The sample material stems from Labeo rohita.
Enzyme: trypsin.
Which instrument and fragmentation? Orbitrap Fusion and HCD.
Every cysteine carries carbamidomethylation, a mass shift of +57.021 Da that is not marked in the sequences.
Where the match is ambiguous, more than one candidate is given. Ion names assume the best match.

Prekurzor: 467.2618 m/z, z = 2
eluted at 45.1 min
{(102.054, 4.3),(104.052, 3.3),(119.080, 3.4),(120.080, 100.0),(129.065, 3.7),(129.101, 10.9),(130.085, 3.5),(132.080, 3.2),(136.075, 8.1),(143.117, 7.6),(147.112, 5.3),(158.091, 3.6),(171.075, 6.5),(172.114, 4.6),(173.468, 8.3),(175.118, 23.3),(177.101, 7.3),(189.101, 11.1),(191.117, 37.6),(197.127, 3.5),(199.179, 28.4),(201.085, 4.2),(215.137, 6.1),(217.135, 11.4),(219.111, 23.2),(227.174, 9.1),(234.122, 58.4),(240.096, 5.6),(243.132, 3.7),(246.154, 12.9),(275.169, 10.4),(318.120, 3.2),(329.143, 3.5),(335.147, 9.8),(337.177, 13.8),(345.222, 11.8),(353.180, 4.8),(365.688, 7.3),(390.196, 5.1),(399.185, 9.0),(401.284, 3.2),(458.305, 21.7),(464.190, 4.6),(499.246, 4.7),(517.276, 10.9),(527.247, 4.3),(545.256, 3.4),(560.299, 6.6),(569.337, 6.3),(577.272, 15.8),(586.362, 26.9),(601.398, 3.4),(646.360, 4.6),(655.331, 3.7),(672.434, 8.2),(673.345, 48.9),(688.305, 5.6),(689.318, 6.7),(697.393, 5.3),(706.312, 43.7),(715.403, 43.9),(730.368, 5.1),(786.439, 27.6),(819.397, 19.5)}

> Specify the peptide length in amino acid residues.
Number of residues: 8.

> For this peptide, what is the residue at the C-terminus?
Residue: arginine (R).

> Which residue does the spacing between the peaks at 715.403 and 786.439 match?
A difference of 71.036 is observed; it matches alanine (A), residue mass 71.037.

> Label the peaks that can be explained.
102.054 [imm. E], 120.080 [imm. F], 158.091 [y(1)-NH3], 175.118 [y(1)], 191.117 [a(2)], 201.085 [internal AE], 219.111 [b(2)], 246.154 [y(2)], 329.143 [internal AEQ], 345.222 [y(3)], 458.305 [y(4)], 569.337 [y(5)-NH3], 586.362 [y(5)], 697.393 [y(6)-H2O], 715.403 [y(6)], 786.439 [y(7)]

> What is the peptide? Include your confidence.
FAEQLVAR [99%]

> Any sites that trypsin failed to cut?
None.

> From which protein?
5-beta-cholestane-3-alpha,7-alpha-diol 12-alpha-hydroxylase-like protein (ROHU_019733, A0A498N7Q3), residues 180 to 187 (other genes whose proteins hold it: 1).

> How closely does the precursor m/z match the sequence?
Theory gives m/z 467.2613; the error is then +1.2 ppm.

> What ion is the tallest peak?
The peak at m/z 120.080 is assigned to imm. F, which represents the immonium ion of phenylalanine.